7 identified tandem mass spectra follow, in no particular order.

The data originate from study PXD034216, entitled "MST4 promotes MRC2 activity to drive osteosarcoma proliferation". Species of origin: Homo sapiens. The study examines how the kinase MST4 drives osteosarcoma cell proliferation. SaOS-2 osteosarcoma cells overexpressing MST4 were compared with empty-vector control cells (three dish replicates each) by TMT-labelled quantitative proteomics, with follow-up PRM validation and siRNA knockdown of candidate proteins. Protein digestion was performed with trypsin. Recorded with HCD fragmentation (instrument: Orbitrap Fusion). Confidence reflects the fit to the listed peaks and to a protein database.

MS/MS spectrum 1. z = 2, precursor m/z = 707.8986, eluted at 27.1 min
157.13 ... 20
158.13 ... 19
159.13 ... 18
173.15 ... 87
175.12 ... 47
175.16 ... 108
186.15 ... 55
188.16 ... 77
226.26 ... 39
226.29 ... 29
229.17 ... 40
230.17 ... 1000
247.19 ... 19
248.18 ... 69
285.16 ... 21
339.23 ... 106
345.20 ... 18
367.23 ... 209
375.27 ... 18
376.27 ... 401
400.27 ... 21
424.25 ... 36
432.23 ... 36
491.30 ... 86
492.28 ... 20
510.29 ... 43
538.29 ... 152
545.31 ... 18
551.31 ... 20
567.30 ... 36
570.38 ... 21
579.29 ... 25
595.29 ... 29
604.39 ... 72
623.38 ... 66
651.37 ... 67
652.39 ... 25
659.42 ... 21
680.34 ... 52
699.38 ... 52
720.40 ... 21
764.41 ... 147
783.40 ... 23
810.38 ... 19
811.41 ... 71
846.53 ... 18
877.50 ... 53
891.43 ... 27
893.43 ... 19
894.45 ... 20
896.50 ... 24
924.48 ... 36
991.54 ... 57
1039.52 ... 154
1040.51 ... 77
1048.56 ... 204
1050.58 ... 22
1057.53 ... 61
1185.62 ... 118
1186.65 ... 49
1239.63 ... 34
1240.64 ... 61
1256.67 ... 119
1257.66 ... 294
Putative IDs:
  (+229.16)-HGNLC(+57.02)LDK(+229.16), probability 99%
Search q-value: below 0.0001
Protein match: UDP-N-acetylglucosamine--peptide N-acetylglucosaminyltransferase 110 kDa subunit (OGT, O15294)
Ions assigned:
157.13 ... 20 ?
158.13 ... 19 ?
159.13 ... 18 ?
173.15 ... 87 ?
175.12 ... 47 ?
175.16 ... 108 ?
186.15 ... 55 ?
188.16 ... 77 ?
226.26 ... 39 ?
226.29 ... 29 ?
229.17 ... 40 ?
230.17 ... 1000 whole tag
247.19 ... 19 ?
248.18 ... 69 ?
285.16 ... 21 int. GNL
339.23 ... 106 a1
345.20 ... 18 ?
367.23 ... 209 b1
375.27 ... 18 ?
376.27 ... 401 y1
400.27 ... 21 ?
424.25 ... 36 b2
432.23 ... 36 ?
491.30 ... 86 y2
492.28 ... 20 ?
510.29 ... 43 a3
538.29 ... 152 b3
545.31 ... 18 ?
551.31 ... 20 ?
567.30 ... 36 ?
570.38 ... 21 ?
579.29 ... 25 ?
595.29 ... 29 ?
604.39 ... 72 y3
623.38 ... 66 a4
651.37 ... 67 b4
652.39 ... 25 ?
659.42 ... 21 ?
680.34 ... 52 ?
699.38 ... 52 precursor-NH3++
720.40 ... 21 ?
764.41 ... 147 y4
783.40 ... 23 ?
810.38 ... 19 ?
811.41 ... 71 b5
846.53 ... 18 ?
877.50 ... 53 y5
891.43 ... 27 ?
893.43 ... 19 ?
894.45 ... 20 ?
896.50 ... 24 ?
924.48 ... 36 b6
991.54 ... 57 y6
1039.52 ... 154 b7
1040.51 ... 77 ?
1048.56 ... 204 y7
1050.58 ... 22 ?
1057.53 ... 61 ?
1185.62 ... 118 ?
1186.65 ... 49 ?
1239.63 ... 34 ?
1240.64 ... 61 ?
1256.67 ... 119 ?
1257.66 ... 294 ?

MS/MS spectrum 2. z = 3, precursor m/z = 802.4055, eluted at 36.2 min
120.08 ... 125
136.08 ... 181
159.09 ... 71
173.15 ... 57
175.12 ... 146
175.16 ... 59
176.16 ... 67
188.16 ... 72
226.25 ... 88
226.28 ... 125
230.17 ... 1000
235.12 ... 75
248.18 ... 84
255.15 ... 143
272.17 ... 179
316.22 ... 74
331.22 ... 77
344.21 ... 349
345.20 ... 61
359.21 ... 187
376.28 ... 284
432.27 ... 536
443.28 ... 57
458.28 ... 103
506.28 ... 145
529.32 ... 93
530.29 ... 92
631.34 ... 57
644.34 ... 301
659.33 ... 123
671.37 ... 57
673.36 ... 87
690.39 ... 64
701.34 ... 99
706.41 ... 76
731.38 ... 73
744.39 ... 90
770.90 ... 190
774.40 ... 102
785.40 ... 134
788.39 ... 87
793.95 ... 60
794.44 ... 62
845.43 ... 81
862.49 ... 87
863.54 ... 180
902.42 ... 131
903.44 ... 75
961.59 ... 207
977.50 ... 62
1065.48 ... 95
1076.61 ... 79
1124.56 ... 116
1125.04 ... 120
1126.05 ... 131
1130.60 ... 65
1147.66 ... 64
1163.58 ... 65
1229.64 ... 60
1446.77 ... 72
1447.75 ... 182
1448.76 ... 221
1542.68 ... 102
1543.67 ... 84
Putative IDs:
  (+229.16)-NWEEGGYFNTDK(+229.16)PHPR, probability 99%
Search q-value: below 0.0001
Protein match: Fatty acid CoA ligase Acsl3 (ACSL3, O95573)
Ions assigned:
120.08 ... 125 immonium F
136.08 ... 181 immonium Y
159.09 ... 71 immonium W
173.15 ... 57 ?
175.12 ... 146 y1
175.16 ... 59 ?
176.16 ... 67 ?
188.16 ... 72 ?
226.25 ... 88 ?
226.28 ... 125 ?
230.17 ... 1000 whole tag
235.12 ... 75 ?
248.18 ... 84 ?
255.15 ... 143 y2-NH3
272.17 ... 179 y2
316.22 ... 74 a1
331.22 ... 77 ?
344.21 ... 349 b1
345.20 ... 61 ?
359.21 ... 187 ?
376.28 ... 284 ?
432.27 ... 536 y5++
443.28 ... 57 ?
458.28 ... 103 ?
506.28 ... 145 y4
529.32 ... 93 ?
530.29 ... 92 b2
631.34 ... 57 a3
644.34 ... 301 ?
659.33 ... 123 b3
671.37 ... 57 ?
673.36 ... 87 ?
690.39 ... 64 ?
701.34 ... 99 ?
706.41 ... 76 ?
731.38 ... 73 ?
744.39 ... 90 ?
770.90 ... 190 ?
774.40 ... 102 ?
785.40 ... 134 ?
788.39 ... 87 b4
793.95 ... 60 ?
794.44 ... 62 ?
845.43 ... 81 ?
862.49 ... 87 ?
863.54 ... 180 y5
902.42 ... 131 b6
903.44 ... 75 ?
961.59 ... 207 ?
977.50 ... 62 ?
1065.48 ... 95 b7
1076.61 ... 79 ?
1124.56 ... 116 ?
1125.04 ... 120 ?
1126.05 ... 131 ?
1130.60 ... 65 ?
1147.66 ... 64 ?
1163.58 ... 65 ?
1229.64 ... 60 ?
1446.77 ... 72 ?
1447.75 ... 182 ?
1448.76 ... 221 ?
1542.68 ... 102 b11
1543.67 ... 84 ?

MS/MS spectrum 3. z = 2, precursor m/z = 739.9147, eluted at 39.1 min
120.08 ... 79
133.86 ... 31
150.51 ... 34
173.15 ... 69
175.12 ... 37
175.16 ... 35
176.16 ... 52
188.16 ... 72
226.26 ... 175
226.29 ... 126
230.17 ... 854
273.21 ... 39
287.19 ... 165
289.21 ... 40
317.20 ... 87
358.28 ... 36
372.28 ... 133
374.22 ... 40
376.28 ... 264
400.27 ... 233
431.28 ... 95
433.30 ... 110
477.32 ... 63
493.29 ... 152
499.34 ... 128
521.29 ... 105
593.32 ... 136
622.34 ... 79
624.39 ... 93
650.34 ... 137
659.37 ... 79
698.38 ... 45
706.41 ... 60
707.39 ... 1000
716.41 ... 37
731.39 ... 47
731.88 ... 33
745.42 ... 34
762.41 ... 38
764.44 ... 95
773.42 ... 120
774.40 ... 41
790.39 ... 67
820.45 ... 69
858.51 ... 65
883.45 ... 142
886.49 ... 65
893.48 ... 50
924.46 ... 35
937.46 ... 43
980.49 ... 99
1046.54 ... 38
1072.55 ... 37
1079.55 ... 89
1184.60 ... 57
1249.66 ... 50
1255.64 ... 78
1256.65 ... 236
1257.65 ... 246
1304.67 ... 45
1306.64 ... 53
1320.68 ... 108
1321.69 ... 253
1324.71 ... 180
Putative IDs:
  (+229.16)-GIVC(+57.02)NLC(+57.02)GK(+229.16), probability 99%
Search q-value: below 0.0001
Protein match: Zinc finger CCHC domain-containing protein 3 (ZCCHC3, Q9NUD5)
Ions assigned:
120.08 ... 79 ?
133.86 ... 31 ?
150.51 ... 34 ?
173.15 ... 69 ?
175.12 ... 37 ?
175.16 ... 35 ?
176.16 ... 52 ?
188.16 ... 72 ?
226.26 ... 175 ?
226.29 ... 126 ?
230.17 ... 854 whole tag
273.21 ... 39 ?
287.19 ... 165 b1
289.21 ... 40 ?
317.20 ... 87 ?
358.28 ... 36 ?
372.28 ... 133 a2
374.22 ... 40 ?
376.28 ... 264 y1
400.27 ... 233 b2
431.28 ... 95 ?
433.30 ... 110 y2
477.32 ... 63 ?
493.29 ... 152 ?
499.34 ... 128 b3
521.29 ... 105 ?
593.32 ... 136 y3
622.34 ... 79 ?
624.39 ... 93 ?
650.34 ... 137 ?
659.37 ... 79 b4
698.38 ... 45 ?
706.41 ... 60 y4
707.39 ... 1000 ?
716.41 ... 37 ?
731.39 ... 47 precursor-NH3++
731.88 ... 33 ?
745.42 ... 34 a5
762.41 ... 38 ?
764.44 ... 95 ?
773.42 ... 120 b5
774.40 ... 41 ?
790.39 ... 67 ?
820.45 ... 69 y5
858.51 ... 65 a6
883.45 ... 142 ?
886.49 ... 65 b6
893.48 ... 50 ?
924.46 ... 35 ?
937.46 ... 43 ?
980.49 ... 99 y6
1046.54 ... 38 b7
1072.55 ... 37 ?
1079.55 ... 89 y7
1184.60 ... 57 ?
1249.66 ... 50 ?
1255.64 ... 78 ?
1256.65 ... 236 ?
1257.65 ... 246 ?
1304.67 ... 45 ?
1306.64 ... 53 ?
1320.68 ... 108 ?
1321.69 ... 253 ?
1324.71 ... 180 ?

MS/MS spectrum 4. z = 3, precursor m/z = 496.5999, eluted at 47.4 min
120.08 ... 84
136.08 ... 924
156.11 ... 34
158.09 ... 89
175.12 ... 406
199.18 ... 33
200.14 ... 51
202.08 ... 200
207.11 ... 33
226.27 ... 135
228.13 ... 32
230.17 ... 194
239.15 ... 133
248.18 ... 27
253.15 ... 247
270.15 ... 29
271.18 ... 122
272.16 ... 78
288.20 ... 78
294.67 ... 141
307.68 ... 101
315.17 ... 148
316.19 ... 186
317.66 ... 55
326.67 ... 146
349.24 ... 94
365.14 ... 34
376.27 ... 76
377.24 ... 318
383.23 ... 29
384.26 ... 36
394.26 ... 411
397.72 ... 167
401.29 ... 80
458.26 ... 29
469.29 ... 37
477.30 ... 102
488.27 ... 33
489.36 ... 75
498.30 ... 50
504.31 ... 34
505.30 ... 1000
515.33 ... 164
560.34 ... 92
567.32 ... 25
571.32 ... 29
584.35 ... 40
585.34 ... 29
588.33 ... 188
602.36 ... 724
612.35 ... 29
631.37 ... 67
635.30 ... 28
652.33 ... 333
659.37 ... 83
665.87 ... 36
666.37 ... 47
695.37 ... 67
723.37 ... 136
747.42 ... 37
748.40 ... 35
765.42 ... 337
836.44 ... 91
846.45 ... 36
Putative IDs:
  (+229.16)-FQM(+15.99)AYSNLLR, probability 99%
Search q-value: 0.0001
Protein match: Signal recognition particle 14 kDa protein (SRP14, P37108)
Ions assigned:
120.08 ... 84 immonium F
136.08 ... 924 immonium Y
156.11 ... 34 ?
158.09 ... 89 y1-NH3
175.12 ... 406 y1
199.18 ... 33 ?
200.14 ... 51 int. NL-CO
202.08 ... 200 int. SN
207.11 ... 33 ?
226.27 ... 135 ?
228.13 ... 32 int. NL
230.17 ... 194 whole tag
239.15 ... 133 ?
248.18 ... 27 ?
253.15 ... 247 ?
270.15 ... 29 ?
271.18 ... 122 y2-NH3
272.16 ... 78 ?
288.20 ... 78 y2
294.67 ... 141 ?
307.68 ... 101 ?
315.17 ... 148 int. SNL
316.19 ... 186 ?
317.66 ... 55 ?
326.67 ... 146 ?
349.24 ... 94 a1
365.14 ... 34 int. YSN
376.27 ... 76 ?
377.24 ... 318 b1
383.23 ... 29 ?
384.26 ... 36 y3-NH3
394.26 ... 411 ?
397.72 ... 167 ?
401.29 ... 80 y3
458.26 ... 29 ?
469.29 ... 37 ?
477.30 ... 102 a2
488.27 ... 33 b2-NH3
489.36 ... 75 ?
498.30 ... 50 y4-NH3
504.31 ... 34 ?
505.30 ... 1000 b2
515.33 ... 164 y4
560.34 ... 92 ?
567.32 ... 25 ?
571.32 ... 29 ?
584.35 ... 40 y5-H2O
585.34 ... 29 y5-NH3
588.33 ... 188 b3-CH4SO
602.36 ... 724 y5
612.35 ... 29 ?
631.37 ... 67 ?
635.30 ... 28 b3-NH3
652.33 ... 333 b3
659.37 ... 83 b4-CH4SO
665.87 ... 36 ?
666.37 ... 47 ?
695.37 ... 67 a4
723.37 ... 136 b4
747.42 ... 37 y6-H2O
748.40 ... 35 ?
765.42 ... 337 y6
836.44 ... 91 ?
846.45 ... 36 ?

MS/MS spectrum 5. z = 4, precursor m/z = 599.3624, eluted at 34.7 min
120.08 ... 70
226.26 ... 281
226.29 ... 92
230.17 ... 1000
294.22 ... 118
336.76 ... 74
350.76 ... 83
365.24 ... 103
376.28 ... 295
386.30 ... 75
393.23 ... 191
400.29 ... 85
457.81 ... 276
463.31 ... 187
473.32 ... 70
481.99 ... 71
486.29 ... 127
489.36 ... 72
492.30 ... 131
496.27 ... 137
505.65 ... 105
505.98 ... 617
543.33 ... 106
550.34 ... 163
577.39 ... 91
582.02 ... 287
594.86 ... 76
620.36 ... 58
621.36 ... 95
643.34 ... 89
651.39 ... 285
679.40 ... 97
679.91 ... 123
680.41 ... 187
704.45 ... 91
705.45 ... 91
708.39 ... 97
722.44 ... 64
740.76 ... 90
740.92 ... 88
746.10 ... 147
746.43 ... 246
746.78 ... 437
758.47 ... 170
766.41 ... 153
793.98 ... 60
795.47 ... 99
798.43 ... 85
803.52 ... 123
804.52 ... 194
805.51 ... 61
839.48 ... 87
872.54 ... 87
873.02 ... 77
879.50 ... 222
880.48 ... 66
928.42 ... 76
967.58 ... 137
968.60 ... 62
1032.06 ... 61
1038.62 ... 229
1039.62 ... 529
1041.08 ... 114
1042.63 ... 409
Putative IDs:
  (+229.16)-K(+229.16)LVDK(+229.16)EDIDTSSK(+229.16), probability 99%
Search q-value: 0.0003
Protein match: RNA-binding protein 6 (RBM6, P78332)
Ions assigned:
120.08 ... 70 ?
226.26 ... 281 ?
226.29 ... 92 ?
230.17 ... 1000 whole tag
294.22 ... 118 b1++
336.76 ... 74 ?
350.76 ... 83 b2++
365.24 ... 103 ?
376.28 ... 295 y1
386.30 ... 75 ?
393.23 ... 191 ?
400.29 ... 85 b3++
457.81 ... 276 b4++
463.31 ... 187 y2
473.32 ... 70 ?
481.99 ... 71 ?
486.29 ... 127 ?
489.36 ... 72 ?
492.30 ... 131 ?
496.27 ... 137 ?
505.65 ... 105 ?
505.98 ... 617 b7+++
543.33 ... 106 ?
550.34 ... 163 y3
577.39 ... 91 ?
582.02 ... 287 b9+++
594.86 ... 76 precursor-H2O++++
620.36 ... 58 ?
621.36 ... 95 ?
643.34 ... 89 ?
651.39 ... 285 y4
679.40 ... 97 ?
679.91 ... 123 ?
680.41 ... 187 ?
704.45 ... 91 ?
705.45 ... 91 ?
708.39 ... 97 ?
722.44 ... 64 ?
740.76 ... 90 ?
740.92 ... 88 y9++
746.10 ... 147 ?
746.43 ... 246 ?
746.78 ... 437 ?
758.47 ... 170 b7++
766.41 ... 153 y5
793.98 ... 60 ?
795.47 ... 99 ?
798.43 ... 85 y10++
803.52 ... 123 ?
804.52 ... 194 ?
805.51 ... 61 ?
839.48 ... 87 ?
872.54 ... 87 ?
873.02 ... 77 ?
879.50 ... 222 y6
880.48 ... 66 ?
928.42 ... 76 ?
967.58 ... 137 ?
968.60 ... 62 ?
1032.06 ... 61 ?
1038.62 ... 229 ?
1039.62 ... 529 ?
1041.08 ... 114 ?
1042.63 ... 409 ?

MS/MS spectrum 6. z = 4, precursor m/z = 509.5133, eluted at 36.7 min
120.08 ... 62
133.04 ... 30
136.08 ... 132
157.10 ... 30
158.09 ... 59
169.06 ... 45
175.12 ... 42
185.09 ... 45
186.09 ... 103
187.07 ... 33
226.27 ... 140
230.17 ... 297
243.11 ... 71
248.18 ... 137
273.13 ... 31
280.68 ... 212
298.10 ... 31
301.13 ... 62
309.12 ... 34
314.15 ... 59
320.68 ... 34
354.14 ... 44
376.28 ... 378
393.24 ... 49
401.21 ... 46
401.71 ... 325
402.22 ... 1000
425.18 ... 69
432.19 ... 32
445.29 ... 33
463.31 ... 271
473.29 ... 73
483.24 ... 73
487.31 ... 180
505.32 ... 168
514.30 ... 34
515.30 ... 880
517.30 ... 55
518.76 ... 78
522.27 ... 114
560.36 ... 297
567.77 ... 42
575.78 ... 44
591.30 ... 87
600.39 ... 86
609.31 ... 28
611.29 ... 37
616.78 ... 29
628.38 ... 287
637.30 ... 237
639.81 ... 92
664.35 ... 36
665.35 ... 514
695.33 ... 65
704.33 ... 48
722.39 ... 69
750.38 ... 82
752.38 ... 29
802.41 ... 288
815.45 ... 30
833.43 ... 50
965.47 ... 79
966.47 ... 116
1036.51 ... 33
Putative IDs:
  (+229.16)-GDLLEGANAYHC(+57.02)EK(+229.16), probability 99%
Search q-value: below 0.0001
Ions assigned:
120.08 ... 62 ?
133.04 ... 30 immonium C(cam)
136.08 ... 132 immonium Y
157.10 ... 30 ?
158.09 ... 59 int. AN-CO
169.06 ... 45 int. EG-H2O
175.12 ... 42 ?
185.09 ... 45 ?
186.09 ... 103 int. AN
187.07 ... 33 int. EG
226.27 ... 140 ?
230.17 ... 297 whole tag
243.11 ... 71 int. GAN
248.18 ... 137 ?
273.13 ... 31 int. YH-CO
280.68 ... 212 ?
298.10 ... 31 int. HC(+57.02)
301.13 ... 62 int. YH
309.12 ... 34 ?
314.15 ... 59 int. GANA
320.68 ... 34 ?
354.14 ... 44 ?
376.28 ... 378 y1
393.24 ... 49 ?
401.21 ... 46 ?
401.71 ... 325 y4++
402.22 ... 1000 b2
425.18 ... 69 ?
432.19 ... 32 ?
445.29 ... 33 ?
463.31 ... 271 ?
473.29 ... 73 ?
483.24 ... 73 y5++
487.31 ... 180 a3
505.32 ... 168 y2
514.30 ... 34 ?
515.30 ... 880 b3
517.30 ... 55 ?
518.76 ... 78 y6++
522.27 ... 114 ?
560.36 ... 297 ?
567.77 ... 42 ?
575.78 ... 44 y7++
591.30 ... 87 ?
600.39 ... 86 a4
609.31 ... 28 ?
611.29 ... 37 y8++
616.78 ... 29 ?
628.38 ... 287 b4
637.30 ... 237 ?
639.81 ... 92 y9++
664.35 ... 36 ?
665.35 ... 514 y3
695.33 ... 65 y10-H2O++
704.33 ... 48 y10++
722.39 ... 69 ?
750.38 ... 82 ?
752.38 ... 29 ?
802.41 ... 288 y4
815.45 ... 30 ?
833.43 ... 50 ?
965.47 ... 79 y5
966.47 ... 116 ?
1036.51 ... 33 y6

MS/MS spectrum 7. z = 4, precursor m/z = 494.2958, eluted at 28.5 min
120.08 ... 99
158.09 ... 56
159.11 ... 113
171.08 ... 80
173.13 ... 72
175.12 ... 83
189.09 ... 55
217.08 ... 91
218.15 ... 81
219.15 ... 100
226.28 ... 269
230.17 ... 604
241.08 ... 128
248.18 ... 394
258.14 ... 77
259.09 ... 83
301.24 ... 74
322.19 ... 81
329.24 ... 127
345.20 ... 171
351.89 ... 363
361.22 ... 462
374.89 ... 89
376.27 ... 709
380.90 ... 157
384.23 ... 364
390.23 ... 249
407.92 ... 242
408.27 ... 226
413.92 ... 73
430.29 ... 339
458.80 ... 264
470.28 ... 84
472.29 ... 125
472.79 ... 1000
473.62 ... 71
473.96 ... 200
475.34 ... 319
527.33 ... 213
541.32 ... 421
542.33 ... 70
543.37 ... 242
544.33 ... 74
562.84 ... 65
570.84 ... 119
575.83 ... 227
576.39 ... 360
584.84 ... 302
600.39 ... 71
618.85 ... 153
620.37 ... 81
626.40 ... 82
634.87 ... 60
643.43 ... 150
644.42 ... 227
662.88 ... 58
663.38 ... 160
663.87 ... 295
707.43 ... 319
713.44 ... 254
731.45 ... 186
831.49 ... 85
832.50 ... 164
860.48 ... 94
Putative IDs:
  (+229.16)-K(+229.16)VEEHSVMTVK(+229.16), probability 98%
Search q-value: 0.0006
Protein match: Cytoplasmic dynein 2 heavy chain 1 (DYNC2H1, Q8NCM8)
Ions assigned:
120.08 ... 99 ?
158.09 ... 56 ?
159.11 ... 113 ?
171.08 ... 80 ?
173.13 ... 72 ?
175.12 ... 83 ?
189.09 ... 55 ?
217.08 ... 91 ?
218.15 ... 81 ?
219.15 ... 100 ?
226.28 ... 269 ?
230.17 ... 604 whole tag
241.08 ... 128 ?
248.18 ... 394 ?
258.14 ... 77 ?
259.09 ... 83 ?
301.24 ... 74 ?
322.19 ... 81 ?
329.24 ... 127 ?
345.20 ... 171 ?
351.89 ... 363 ?
361.22 ... 462 b5+++
374.89 ... 89 ?
376.27 ... 709 y1
380.90 ... 157 ?
384.23 ... 364 ?
390.23 ... 249 b6+++
407.92 ... 242 ?
408.27 ... 226 b3++
413.92 ... 73 ?
430.29 ... 339 ?
458.80 ... 264 ?
470.28 ... 84 ?
472.29 ... 125 ?
472.79 ... 1000 b4++
473.62 ... 71 ?
473.96 ... 200 ?
475.34 ... 319 y2
527.33 ... 213 ?
541.32 ... 421 b5++
542.33 ... 70 ?
543.37 ... 242 ?
544.33 ... 74 ?
562.84 ... 65 ?
570.84 ... 119 ?
575.83 ... 227 b6-H2O++
576.39 ... 360 y3
584.84 ... 302 b6++
600.39 ... 71 ?
618.85 ... 153 ?
620.37 ... 81 ?
626.40 ... 82 ?
634.87 ... 60 ?
643.43 ... 150 ?
644.42 ... 227 ?
662.88 ... 58 ?
663.38 ... 160 ?
663.87 ... 295 ?
707.43 ... 319 y4
713.44 ... 254 ?
731.45 ... 186 ?
831.49 ... 85 ?
832.50 ... 164 ?
860.48 ... 94 ?